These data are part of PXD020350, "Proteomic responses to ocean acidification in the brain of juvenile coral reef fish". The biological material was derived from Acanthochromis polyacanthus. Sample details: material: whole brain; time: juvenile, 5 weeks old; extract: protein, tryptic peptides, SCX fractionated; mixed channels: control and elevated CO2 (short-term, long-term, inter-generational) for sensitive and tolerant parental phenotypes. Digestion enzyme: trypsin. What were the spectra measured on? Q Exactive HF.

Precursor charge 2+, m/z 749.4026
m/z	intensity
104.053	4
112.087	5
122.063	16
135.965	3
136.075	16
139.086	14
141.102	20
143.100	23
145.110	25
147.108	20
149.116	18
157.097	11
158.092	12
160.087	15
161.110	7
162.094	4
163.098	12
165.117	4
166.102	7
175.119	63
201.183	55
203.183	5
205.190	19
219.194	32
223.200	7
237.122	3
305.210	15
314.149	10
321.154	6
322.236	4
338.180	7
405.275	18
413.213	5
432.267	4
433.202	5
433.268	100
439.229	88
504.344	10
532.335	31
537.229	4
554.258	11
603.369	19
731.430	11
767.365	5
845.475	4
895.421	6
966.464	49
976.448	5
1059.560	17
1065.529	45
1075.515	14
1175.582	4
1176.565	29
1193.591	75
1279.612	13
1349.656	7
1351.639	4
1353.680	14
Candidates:
- [+304.2054]-QVAQNVDTYR [99%]
PTMs: an iTRAQ 8-plex tag on the N-terminus
Calculated monoisotopic mass: 1496.7890 Da
Backbone bonds with an ion: 9 of 9
Residues the ladder does not order: none
Fragment assignments:
112.087: imm(R-NH3)
136.075: imm(Y)
158.092: y1-NH3
175.119: y1
305.210: cleaved tag
321.154: y2-NH3
338.180: y2
405.275: a1
413.213: internal VAQN
433.268: b1
439.229: y3
504.344: a2
532.335: b2
537.229: y4-NH3
554.258: y4
603.369: b3
731.430: b4
767.365: y6
845.475: b5
895.421: y7
966.464: y8
1059.560: b7
1065.529: y9